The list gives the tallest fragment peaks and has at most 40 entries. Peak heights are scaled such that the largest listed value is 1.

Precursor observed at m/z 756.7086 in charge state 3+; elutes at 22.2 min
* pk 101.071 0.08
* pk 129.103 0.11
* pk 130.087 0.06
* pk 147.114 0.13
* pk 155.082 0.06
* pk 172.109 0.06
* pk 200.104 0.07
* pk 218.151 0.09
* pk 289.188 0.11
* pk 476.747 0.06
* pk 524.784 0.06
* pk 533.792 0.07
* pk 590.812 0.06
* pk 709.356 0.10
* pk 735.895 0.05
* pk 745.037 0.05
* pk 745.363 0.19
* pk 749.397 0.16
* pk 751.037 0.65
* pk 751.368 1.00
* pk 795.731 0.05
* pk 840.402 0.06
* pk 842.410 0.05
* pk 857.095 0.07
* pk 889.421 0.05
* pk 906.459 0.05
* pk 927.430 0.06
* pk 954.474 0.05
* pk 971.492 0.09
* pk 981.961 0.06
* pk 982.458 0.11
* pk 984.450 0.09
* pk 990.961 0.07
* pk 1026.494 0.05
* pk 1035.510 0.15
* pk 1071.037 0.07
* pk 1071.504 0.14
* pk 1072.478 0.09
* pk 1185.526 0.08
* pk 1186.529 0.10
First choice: QAEELRDKINSGSMSFADAAK
Assignment confidence: very strong
Elemental formula: C94H154N28O35S
Backbone bonds with an ion: 10 of 20
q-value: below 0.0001
Protein match: Peptidylprolyl isomerase (C3Y92_09950, A0A4P6I182)
Fragment assignments: {"y1+": 147.114, "y2+": 218.151, "y3+": 289.188, "y7+": 709.356, "y8+": 840.402, "y9+": 927.430, "y10+": 984.450, "y12+": 1185.526, "b2+": 200.104, "b7+": 842.410, "y1-H2O+": 129.103, "y1-NH3+": 130.087, "y19-NH3++": 1026.494, "b8-H2O++": 476.747, "b18-NH3++": 981.961, "a1+": 101.071, "a2+": 172.109, "precursor-NH3+++": 751.037, "precursor-NH3+++ isotope": 751.368, "b18-NH3++ isotope": 982.458, "y12+ isotope": 1186.529}

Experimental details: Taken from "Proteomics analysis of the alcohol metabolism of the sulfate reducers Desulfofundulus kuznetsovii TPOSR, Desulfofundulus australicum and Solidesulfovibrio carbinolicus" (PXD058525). Sample conditions: material: cells; genotype: wild type; treatment: electron donor: ethanol; dose: 20 mM; medium: sulfate basal medium with cobalt and vitamin B12; time: mid-exponential phase. Protein cleavage by trypsin. Instrument and fragmentation method: Orbitrap Exploris 480, HCD.